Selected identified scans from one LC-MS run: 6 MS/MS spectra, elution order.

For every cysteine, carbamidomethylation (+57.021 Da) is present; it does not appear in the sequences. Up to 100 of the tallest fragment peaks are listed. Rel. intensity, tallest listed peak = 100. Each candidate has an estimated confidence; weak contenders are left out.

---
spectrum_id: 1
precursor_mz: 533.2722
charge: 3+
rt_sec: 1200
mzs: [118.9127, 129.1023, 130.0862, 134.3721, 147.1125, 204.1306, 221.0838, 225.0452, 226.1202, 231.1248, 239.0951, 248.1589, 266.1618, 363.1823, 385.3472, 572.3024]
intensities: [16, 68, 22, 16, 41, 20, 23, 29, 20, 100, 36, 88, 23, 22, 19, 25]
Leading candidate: KHPQQEM[Oxidation]IQVDTK - 90%
Modifications: oxidation on M7
Error: +1.1 ppm
Precursor neutral mass: 1596.795 Da
Assigned peaks: {"y1": 147.1125, "y2": 248.1589, "y3": 363.1823, "b2": 266.1618, "y1-18": 129.1023, "y1-17": 130.0862, "y5-18": 572.3024}

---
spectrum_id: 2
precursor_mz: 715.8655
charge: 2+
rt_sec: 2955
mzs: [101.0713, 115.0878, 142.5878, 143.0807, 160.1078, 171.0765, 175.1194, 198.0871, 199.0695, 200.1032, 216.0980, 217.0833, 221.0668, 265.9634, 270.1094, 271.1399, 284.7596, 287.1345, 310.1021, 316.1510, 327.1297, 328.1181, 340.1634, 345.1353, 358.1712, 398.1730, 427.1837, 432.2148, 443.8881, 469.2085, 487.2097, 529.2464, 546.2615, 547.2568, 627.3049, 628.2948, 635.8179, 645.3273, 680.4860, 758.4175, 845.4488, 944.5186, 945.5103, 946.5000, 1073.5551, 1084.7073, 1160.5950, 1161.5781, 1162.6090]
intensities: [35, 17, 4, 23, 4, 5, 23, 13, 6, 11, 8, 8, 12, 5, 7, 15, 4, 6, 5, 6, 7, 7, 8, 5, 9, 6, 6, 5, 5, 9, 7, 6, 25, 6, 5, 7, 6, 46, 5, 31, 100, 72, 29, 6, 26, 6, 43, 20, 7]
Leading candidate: AAQSEVSIVNQER - 99%
Modifications: none
Error: +0.2 ppm
Precursor neutral mass: 1429.716 Da
Assigned peaks: {"y1": 175.1194, "y3": 432.2148, "y4": 546.2615, "y5": 645.3273, "y6": 758.4175, "y7": 845.4488, "y8": 944.5186, "y9": 1073.5551, "y10": 1160.5950, "b2": 143.0807, "b3": 271.1399, "b4": 358.1712, "b5": 487.2097, "y2-17": 287.1345, "y4-17": 529.2464, "y5-17": 628.2948, "y11-18^2+": 635.8179, "b4-18": 340.1634, "b5-18": 469.2085, "a2": 115.0878, "QS-18 internal": 198.0871, "SE-18 internal": 199.0695, "AQ internal": 200.1032, "QS internal": 216.0980, "SE internal": 217.0833, "SEV internal": 316.1510, "Q immonium": 101.0713}

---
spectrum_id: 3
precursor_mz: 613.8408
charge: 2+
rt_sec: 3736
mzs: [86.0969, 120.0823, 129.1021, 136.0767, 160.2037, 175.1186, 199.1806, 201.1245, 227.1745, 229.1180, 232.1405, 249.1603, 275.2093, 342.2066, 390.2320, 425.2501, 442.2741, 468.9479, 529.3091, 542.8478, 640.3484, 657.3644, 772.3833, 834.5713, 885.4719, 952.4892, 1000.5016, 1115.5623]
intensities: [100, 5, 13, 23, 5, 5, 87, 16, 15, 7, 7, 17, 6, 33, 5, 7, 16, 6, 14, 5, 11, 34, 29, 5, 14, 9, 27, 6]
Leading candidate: LIDIDQSPIGR - 99%
Modifications: none
Error: +0.3 ppm
Precursor neutral mass: 1225.667 Da
Assigned peaks: {"y1": 175.1186, "y2": 232.1405, "y4": 442.2741, "y5": 529.3091, "y6": 657.3644, "y7": 772.3833, "y8": 885.4719, "y9": 1000.5016, "b2": 227.1745, "b3": 342.2066, "y4-17": 425.2501, "y6-17": 640.3484, "a2": 199.1806, "ID-28 internal": 201.1245, "ID internal": 229.1180, "L/I immonium": 86.0969}

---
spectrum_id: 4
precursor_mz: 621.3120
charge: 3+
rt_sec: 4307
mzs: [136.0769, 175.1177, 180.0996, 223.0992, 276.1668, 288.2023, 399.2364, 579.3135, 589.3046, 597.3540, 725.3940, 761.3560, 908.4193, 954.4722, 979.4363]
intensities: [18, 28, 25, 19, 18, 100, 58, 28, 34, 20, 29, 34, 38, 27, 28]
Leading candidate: RLEPTQASAFGDWDLR - 90%
Modifications: none
Error: +1.2 ppm
Precursor neutral mass: 1860.914 Da
Assigned peaks: {"y1": 175.1177, "y2": 288.2023, "y4": 589.3046, "y6": 761.3560, "y7": 908.4193, "b3": 399.2364, "b6": 725.3940, "b5-18": 579.3135}

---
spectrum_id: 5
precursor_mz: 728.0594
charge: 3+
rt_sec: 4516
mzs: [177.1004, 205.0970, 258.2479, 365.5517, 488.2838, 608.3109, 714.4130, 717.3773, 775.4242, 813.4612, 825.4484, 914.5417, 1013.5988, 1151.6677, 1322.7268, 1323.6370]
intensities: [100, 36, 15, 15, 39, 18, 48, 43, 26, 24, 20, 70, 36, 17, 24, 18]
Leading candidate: GFESLVVQGDHVTVGQQLIR - 90%
Modifications: none
Error: +1.0 ppm
Precursor neutral mass: 2181.156 Da
Assigned peaks: {"y6": 714.4130, "y8": 914.5417, "y9": 1013.5988, "y12": 1322.7268, "y14^2+": 775.4242, "b2": 205.0970, "y13-17^2+": 717.3773, "a2": 177.1004}

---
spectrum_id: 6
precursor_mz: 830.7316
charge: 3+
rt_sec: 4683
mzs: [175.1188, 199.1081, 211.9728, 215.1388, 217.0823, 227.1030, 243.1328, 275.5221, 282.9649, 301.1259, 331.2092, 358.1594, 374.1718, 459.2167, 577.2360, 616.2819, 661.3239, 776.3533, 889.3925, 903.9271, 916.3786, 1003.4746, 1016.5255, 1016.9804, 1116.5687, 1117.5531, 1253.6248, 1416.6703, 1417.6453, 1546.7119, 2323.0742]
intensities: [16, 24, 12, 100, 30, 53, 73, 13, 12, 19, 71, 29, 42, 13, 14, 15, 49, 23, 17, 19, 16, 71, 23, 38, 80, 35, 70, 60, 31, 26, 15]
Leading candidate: IEDTPEFLEYHLNLDQSDVGR - 99%
Modifications: none
Error: +0.8 ppm
Precursor neutral mass: 2489.173 Da
Assigned peaks: {"y1": 175.1188, "y3": 331.2092, "y6": 661.3239, "y7": 776.3533, "y9": 1003.4746, "y10": 1116.5687, "y11": 1253.6248, "y12": 1416.6703, "b2": 243.1328, "b3": 358.1594, "b4": 459.2167, "a2": 215.1388, "TP internal": 199.1081, "DT internal": 217.0823, "PE internal": 227.1030, "PEF internal": 374.1718}

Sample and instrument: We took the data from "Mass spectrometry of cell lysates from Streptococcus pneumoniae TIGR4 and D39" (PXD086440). Organisms in this study: Streptococcus pneumoniae TIGR4 and Streptococcus pneumoniae D39. The sample: strain: TIGR4; genotype: wild type; material: cell lysate; extract: size-exclusion fractions 4-5, >10 kDa, SDS-PAGE band. Enzyme used for proteolysis: trypsin. Spectra were acquired on Q Exactive HF.